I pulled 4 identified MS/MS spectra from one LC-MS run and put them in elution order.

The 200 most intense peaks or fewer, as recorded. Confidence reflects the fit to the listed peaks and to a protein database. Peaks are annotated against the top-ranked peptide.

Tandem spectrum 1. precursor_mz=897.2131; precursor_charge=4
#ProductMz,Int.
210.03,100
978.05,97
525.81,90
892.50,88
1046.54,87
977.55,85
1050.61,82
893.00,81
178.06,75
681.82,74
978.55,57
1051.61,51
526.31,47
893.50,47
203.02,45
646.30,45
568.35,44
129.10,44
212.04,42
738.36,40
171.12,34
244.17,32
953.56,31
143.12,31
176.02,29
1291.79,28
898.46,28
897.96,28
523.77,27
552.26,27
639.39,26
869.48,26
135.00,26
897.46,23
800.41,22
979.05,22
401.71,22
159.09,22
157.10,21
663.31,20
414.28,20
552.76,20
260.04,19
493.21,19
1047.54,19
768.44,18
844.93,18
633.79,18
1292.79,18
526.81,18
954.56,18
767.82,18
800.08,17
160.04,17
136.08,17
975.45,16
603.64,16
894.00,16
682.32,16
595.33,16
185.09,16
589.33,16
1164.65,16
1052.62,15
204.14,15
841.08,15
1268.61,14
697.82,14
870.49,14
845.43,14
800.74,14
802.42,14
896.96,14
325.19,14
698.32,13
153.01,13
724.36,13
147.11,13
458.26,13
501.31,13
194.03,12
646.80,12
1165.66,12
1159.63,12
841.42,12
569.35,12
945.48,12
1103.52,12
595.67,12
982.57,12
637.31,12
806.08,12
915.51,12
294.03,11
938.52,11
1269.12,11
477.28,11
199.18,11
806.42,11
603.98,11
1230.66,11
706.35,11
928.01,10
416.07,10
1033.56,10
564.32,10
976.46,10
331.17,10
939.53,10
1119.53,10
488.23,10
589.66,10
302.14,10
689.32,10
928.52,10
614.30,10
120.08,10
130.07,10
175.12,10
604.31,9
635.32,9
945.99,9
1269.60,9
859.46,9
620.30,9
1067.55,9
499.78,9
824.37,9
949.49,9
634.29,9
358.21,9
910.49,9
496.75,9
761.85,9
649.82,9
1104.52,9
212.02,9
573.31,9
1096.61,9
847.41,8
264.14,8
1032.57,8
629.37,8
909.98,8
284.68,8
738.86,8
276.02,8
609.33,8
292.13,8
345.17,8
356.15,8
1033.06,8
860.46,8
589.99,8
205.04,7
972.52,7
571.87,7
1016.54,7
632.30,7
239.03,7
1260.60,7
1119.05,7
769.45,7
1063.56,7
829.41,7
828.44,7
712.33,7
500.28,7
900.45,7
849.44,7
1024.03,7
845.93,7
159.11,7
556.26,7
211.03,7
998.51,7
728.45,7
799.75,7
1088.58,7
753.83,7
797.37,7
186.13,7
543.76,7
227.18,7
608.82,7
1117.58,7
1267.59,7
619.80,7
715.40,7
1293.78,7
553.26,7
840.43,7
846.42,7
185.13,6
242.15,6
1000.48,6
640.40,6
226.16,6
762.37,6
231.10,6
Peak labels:
y(1)+ +K	147.11
y(2)+ +G	204.14
y(3)++ +L	159.11
y(4)+ +P	414.28
y(5)+ +S	501.31
y(6)+ +Q	629.37
y(9)+ +PQV	953.56
y(9)++	477.28
y(10)+ +P	1050.61
y(10)++	525.81
y(11)+ +N	1164.65
y(19)++	1032.57
y(22)+++ +YQQ	828.44
b(2)+ +SP	185.09
b(5)+ +PHH	556.26
b(9)+	975.45
b(9)++	488.23
b(10)+ +Q	1103.52
b(10)++	552.26
b(11)++ +Y	633.79
b(12)++ +Q	697.82
b(13)++ +Q	761.85
b(14)++ +A	797.37
b(22)++	1268.61
y(1)-H2O+	129.10
y(2)-H2O+	186.13
y(5)-H2O++	242.15
b(3)-H2O+	264.14
b(10)-NH3++	543.76
b(12)-NH3++	689.32
a(2)+	157.10
int. SGF	292.13
int. PQV	325.19
F immonium	120.08
Y immonium	136.08
W immonium	159.09
y(10)++ M+1	526.31
y(10)++ M+2	526.81
b(10)++ M+1	552.76
b(10)++ M+2	553.26
b(11)++ M+1	634.29
b(12)++ M+1	698.32
y(9)+ M+1	954.56
b(9)+ M+1	976.46
y(10)+ M+1	1051.61
y(10)+ M+2	1052.62
b(10)+ M+1	1104.52
b(22)++ M+1	1269.12
Best hit: SPPHHSGFQQYQQADASKQLWNPPQVQSPLGK 90%

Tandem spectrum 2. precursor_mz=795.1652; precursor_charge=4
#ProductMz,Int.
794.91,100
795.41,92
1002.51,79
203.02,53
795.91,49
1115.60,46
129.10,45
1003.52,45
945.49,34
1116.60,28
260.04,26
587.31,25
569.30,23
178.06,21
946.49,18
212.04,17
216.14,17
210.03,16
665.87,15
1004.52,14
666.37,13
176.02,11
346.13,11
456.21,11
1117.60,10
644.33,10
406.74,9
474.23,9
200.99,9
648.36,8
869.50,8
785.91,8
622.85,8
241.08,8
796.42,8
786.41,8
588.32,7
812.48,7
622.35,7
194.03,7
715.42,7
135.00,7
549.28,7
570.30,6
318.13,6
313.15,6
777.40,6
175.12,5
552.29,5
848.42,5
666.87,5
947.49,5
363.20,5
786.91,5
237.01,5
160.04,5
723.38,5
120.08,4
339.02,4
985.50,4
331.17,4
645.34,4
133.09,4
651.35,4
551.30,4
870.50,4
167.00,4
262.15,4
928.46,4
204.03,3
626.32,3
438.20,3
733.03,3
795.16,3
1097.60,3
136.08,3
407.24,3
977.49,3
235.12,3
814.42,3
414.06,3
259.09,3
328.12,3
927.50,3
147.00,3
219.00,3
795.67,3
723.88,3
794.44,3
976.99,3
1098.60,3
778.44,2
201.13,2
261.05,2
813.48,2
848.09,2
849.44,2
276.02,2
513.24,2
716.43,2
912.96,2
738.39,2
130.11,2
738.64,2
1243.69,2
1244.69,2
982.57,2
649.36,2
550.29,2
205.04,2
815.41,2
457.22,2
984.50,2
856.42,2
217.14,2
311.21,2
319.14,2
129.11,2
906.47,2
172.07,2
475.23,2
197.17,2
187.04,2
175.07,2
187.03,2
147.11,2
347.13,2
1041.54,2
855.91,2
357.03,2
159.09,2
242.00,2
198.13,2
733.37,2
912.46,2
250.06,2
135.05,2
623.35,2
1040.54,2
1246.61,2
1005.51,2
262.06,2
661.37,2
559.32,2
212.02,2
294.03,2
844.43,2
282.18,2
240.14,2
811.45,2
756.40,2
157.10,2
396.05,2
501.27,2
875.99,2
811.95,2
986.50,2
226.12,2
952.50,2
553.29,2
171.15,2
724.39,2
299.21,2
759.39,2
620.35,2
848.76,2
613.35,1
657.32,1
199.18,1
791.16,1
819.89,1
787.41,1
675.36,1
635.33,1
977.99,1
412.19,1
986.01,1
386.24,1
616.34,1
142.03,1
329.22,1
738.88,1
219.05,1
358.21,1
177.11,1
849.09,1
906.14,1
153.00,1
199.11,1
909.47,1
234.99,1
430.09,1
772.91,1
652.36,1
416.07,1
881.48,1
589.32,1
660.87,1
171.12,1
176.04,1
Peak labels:
y(1)+ +R	175.12
y(2)+ +S	262.15
y(7)+	715.42
y(7)++	358.21
y(8)+ +P	812.48
y(8)++	406.74
y(9)+ +G	869.50
y(10)+ +L	982.57
y(11)+ +D	1097.60
y(12)++ +K	613.35
b(2)+ +VG	157.10
b(8)+	777.40
b(16)++	855.91
b(17)++ +L	912.46
b(18)++ +E	976.99
b(26)+++	906.14
y(16)-H2O++	811.45
b(8)-H2O+	759.39
a(2)+	129.10
precursor++++	795.16
F immonium	120.08
a(2)+ M+1	130.11
y(8)++ M+1	407.24
y(7)+ M+1	716.43
y(16)-H2O++ M+1	811.95
y(8)+ M+1	813.48
b(16)++ M+1	856.42
y(9)+ M+1	870.50
b(26)+++ M+1	906.47
b(17)++ M+1	912.96
b(18)++ M+1	977.49
b(18)++ M+2	977.99
y(11)+ M+1	1098.60
Best hit: VGAPHTDVNC(cam)SRFPTALEKDLGPPGVTVSR 90%

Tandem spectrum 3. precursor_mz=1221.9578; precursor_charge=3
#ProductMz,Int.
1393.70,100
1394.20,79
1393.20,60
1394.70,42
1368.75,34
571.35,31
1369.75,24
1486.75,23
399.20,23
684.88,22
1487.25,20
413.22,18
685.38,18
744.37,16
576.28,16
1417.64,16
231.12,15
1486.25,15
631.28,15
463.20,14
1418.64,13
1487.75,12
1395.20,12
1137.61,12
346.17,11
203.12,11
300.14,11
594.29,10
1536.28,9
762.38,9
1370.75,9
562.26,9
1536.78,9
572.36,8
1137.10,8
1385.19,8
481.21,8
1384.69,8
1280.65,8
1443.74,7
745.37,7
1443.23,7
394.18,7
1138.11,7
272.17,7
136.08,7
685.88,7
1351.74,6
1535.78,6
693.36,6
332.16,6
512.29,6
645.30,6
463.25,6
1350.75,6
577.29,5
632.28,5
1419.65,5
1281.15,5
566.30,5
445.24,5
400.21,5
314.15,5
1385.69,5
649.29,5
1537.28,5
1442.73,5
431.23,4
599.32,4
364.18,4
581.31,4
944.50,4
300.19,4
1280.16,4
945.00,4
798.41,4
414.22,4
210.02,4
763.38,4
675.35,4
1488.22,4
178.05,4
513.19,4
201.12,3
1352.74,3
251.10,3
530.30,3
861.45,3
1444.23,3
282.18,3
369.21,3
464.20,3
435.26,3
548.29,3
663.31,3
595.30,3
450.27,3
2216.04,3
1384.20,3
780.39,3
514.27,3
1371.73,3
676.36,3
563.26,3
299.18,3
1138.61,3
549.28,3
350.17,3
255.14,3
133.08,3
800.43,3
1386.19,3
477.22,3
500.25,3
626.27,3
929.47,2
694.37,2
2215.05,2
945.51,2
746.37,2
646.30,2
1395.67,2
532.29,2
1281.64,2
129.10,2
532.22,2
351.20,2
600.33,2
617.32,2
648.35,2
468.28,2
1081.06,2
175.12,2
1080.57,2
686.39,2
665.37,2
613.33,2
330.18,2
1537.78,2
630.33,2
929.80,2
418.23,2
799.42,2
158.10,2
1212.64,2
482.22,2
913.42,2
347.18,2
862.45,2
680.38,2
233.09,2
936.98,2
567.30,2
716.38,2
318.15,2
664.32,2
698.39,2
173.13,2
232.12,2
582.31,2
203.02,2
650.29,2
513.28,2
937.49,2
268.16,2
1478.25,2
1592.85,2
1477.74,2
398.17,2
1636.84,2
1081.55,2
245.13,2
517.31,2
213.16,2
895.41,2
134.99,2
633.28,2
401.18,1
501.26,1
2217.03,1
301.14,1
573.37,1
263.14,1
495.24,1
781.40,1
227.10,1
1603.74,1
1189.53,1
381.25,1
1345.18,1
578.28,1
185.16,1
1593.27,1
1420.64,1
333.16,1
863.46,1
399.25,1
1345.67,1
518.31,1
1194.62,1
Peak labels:
y(1)+ +R	175.12
y(2)+ +P	272.17
y(5)+ +SLV	571.35
y(13)+	1368.75
y(13)++	684.88
y(17)++	936.98
y(20)++ +SSI	1080.57
y(21)++ +I	1137.10
y(22)++ +D	1194.62
y(24)++ +GN	1280.16
y(26)++ +PE	1393.20
y(27)++ +V	1442.73
y(28)++ +S	1486.25
y(29)++ +V	1535.78
b(2)+ +MV	231.12
b(3)+ +Y	394.18
b(4)+ +S	481.21
b(5)+ +L	594.29
b(6)+ +V	693.36
b(7)+ +S	780.39
y(2)-NH3+	255.14
y(13)-H2O+	1350.75
y(26)-H2O++	1384.20
y(26)-NH3++	1384.69
y(28)-NH3++	1477.74
b(4)-H2O+	463.20
b(5)-H2O+	576.28
b(6)-H2O+	675.35
b(7)-H2O+	762.38
b(8)-H2O+	861.45
a(2)+	203.12
a(5)+	566.30
a(6)+	665.37
int. SL-CO	173.13
int. LV-CO	185.16
int. SL	201.12
int. LV	213.16
int. PE	227.10
int. YS-H2O	233.09
int. YS	251.10
int. VY	263.14
int. SLV-H2O	282.18
int. SLV	300.19
int. VYS-H2O	332.16
int. YSL-H2O	346.17
int. VYS	350.17
int. YSL	364.18
int. PEGN	398.17
int. VYSL	463.25
int. PEGND	513.19
int. PEGNDI	626.27
Y immonium	136.08
b(2)+ M+1	232.12
int. VYS-H2O M+1	333.16
int. YSL-H2O M+1	347.18
b(4)-H2O+ M+1	464.20
a(5)+ M+1	567.30
y(5)+ M+1	572.36
y(5)+ M+2	573.37
b(5)-H2O+ M+1	577.29
b(5)+ M+1	595.30
y(13)++ M+1	685.38
y(13)++ M+2	685.88
y(13)++ M+3	686.39
b(6)+ M+1	694.37
b(7)-H2O+ M+1	763.38
b(7)+ M+1	781.40
b(8)-H2O+ M+1	862.45
b(8)-H2O+ M+2	863.46
y(17)++ M+1	937.49
y(20)++ M+1	1081.06
y(21)++ M+1	1137.61
y(21)++ M+2	1138.11
y(21)++ M+3	1138.61
y(13)-H2O+ M+1	1351.74
y(13)-H2O+ M+2	1352.74
y(13)+ M+1	1369.75
y(13)+ M+2	1370.75
y(26)-NH3++ M+1	1385.19
y(26)-NH3++ M+2	1385.69
y(26)-NH3++ M+3	1386.19
y(26)++ M+1	1393.70
y(26)++ M+2	1394.20
y(26)++ M+3	1394.70
y(27)++ M+1	1443.23
y(27)++ M+2	1443.74
y(27)++ M+3	1444.23
y(28)-NH3++ M+1	1478.25
y(28)++ M+1	1486.75
y(28)++ M+2	1487.25
y(28)++ M+3	1487.75
y(29)++ M+1	1536.28
y(29)++ M+2	1536.78
y(29)++ M+3	1537.28
Best hit: MVYSLVSVPEGNDISSIFELDPTTLRGGDSLVPR 90%

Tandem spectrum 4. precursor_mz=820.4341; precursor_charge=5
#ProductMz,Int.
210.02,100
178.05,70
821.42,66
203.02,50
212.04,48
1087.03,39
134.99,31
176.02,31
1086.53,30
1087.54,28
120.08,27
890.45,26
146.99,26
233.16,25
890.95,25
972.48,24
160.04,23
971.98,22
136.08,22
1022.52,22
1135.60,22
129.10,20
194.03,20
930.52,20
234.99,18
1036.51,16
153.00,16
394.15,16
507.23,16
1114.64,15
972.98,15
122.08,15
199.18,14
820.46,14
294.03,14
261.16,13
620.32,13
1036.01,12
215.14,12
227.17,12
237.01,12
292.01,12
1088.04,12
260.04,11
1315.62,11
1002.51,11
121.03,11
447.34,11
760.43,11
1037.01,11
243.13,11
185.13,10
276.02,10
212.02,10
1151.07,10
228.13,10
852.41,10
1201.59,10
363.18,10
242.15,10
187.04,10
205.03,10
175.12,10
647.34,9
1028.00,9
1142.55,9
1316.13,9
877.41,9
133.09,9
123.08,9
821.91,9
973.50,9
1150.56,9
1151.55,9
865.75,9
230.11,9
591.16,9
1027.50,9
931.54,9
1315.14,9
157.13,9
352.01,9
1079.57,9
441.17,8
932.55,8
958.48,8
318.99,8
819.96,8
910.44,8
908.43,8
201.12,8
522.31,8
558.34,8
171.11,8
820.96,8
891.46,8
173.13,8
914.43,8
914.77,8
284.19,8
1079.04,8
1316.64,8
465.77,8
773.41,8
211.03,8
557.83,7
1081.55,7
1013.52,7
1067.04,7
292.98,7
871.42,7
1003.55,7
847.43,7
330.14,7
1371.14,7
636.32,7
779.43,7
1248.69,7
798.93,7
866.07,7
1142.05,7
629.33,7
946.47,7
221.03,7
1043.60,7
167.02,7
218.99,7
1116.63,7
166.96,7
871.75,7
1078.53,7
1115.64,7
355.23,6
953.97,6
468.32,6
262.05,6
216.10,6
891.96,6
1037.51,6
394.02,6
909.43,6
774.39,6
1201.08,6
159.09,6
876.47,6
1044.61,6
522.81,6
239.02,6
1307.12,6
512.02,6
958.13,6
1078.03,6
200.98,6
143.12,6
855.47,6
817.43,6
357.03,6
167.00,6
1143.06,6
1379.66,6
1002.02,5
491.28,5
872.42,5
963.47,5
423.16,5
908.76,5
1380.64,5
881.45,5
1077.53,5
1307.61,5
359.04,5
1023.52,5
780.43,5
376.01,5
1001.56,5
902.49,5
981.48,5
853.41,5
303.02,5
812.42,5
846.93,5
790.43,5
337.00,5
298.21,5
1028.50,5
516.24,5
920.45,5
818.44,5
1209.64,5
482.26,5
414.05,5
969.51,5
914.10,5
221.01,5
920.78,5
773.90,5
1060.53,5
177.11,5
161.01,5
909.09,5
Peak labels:
y(3)+ +SEK	363.18
y(4)+ +K	491.28
y(7)+ +EQK	876.47
y(12)++	773.41
y(13)++ +F	846.93
y(14)++ +S	890.45
y(15)++ +Y	971.98
y(16)++ +Q	1036.01
y(17)++ +T	1086.53
y(18)++ +Q	1150.56
y(19)++ +T	1201.08
y(22)++ +GGN	1315.14
y(23)++ +E	1379.66
b(2)+ +IF	261.16
b(6)+	647.34
b(7)+ +L	760.43
b(9)+ +LG	930.52
b(10)+ +I	1043.60
b(11)+ +A	1114.64
y(1)-H2O+	129.10
y(14)-H2O++	881.45
y(15)-NH3++	963.47
y(16)-NH3++	1027.50
y(17)-H2O++	1077.53
y(18)-NH3++	1142.05
y(23)-NH3++	1371.14
b(5)-H2O+	516.24
b(6)-H2O+	629.33
a(2)+	233.16
int. GIA	242.15
int. GIL	284.19
int. IAL	298.21
int. GGNT	330.14
int. LGIA	355.23
F immonium	120.08
Y immonium	136.08
y(12)++ M+1	773.90
y(13)++ M+1	847.43
y(14)++ M+1	890.95
y(14)++ M+2	891.46
y(14)++ M+3	891.96
y(15)++ M+1	972.48
y(15)++ M+2	972.98
y(16)-NH3++ M+1	1028.00
y(16)-NH3++ M+2	1028.50
y(16)++ M+1	1036.51
y(16)++ M+2	1037.01
y(16)++ M+3	1037.51
b(10)+ M+1	1044.61
y(17)-H2O++ M+1	1078.03
y(17)-H2O++ M+2	1078.53
y(17)-H2O++ M+3	1079.04
y(17)++ M+1	1087.03
y(17)++ M+2	1087.54
y(17)++ M+3	1088.04
b(11)+ M+1	1115.64
y(18)-NH3++ M+1	1142.55
y(18)-NH3++ M+2	1143.06
y(18)++ M+1	1151.07
y(19)++ M+1	1201.59
Best hit: IFSEGILLGIALLEGGNTQTQYSFYQQLHEQKKSEK 90%

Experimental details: The sample was obtained from Mus musculus. Adult mouse testis lysate in nondenaturing buffer; IP with anti-SMG6, anti-SMG7 or rabbit IgG on Dynabeads Protein G; washed; nanoLC (C18, 30 min gradient) Orbitrap MS with HCD data-dependent acquisition. Proteolysis: trypsin. Note that the data were acquired on LTQ Orbitrap Elite with HCD fragmentation.